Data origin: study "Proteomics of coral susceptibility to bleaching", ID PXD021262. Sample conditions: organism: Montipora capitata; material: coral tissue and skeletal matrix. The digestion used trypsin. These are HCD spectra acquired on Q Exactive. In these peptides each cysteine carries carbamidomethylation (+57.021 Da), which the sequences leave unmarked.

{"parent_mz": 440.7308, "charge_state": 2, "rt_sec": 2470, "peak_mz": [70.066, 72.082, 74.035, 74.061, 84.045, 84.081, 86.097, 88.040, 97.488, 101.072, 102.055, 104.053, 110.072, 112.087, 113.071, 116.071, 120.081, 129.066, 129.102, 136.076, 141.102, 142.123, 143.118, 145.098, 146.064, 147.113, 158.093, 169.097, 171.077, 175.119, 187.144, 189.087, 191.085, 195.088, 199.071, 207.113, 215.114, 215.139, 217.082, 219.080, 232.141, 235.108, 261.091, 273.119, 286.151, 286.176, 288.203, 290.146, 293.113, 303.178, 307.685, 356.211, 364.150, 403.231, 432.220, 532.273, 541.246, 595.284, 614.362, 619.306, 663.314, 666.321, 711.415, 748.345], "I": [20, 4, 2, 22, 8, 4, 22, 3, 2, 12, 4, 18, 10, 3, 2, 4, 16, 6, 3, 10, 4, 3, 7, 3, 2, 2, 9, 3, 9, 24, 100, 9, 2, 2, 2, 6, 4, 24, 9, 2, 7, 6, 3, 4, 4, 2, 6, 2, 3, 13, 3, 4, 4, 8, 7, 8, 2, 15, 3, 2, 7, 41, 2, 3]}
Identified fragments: y1 +R at 175.12; y2 +G at 232.14; y3 +A at 303.18; y4 +E at 432.22; y5 +Y at 595.28; y6 +A at 666.32; b2 +TL at 215.14; b3 +A at 286.18; y1-NH3 at 158.09; y2-NH3 at 215.11; y3-NH3 at 286.15; a1 at 74.06; a2 at 187.14; internal AG-CO at 101.07; internal AG at 129.07; internal AY-CO at 207.11; internal AY at 235.11; internal YE at 293.11; internal AYE at 364.15; immonium E-H2O at 84.05; immonium L/I at 86.10; immonium E at 102.06; immonium R-NH3 at 112.09; immonium Y at 136.08
Putative peptide: TLAYEAGR [near certain]
Chemical formula: C38H61N11O13
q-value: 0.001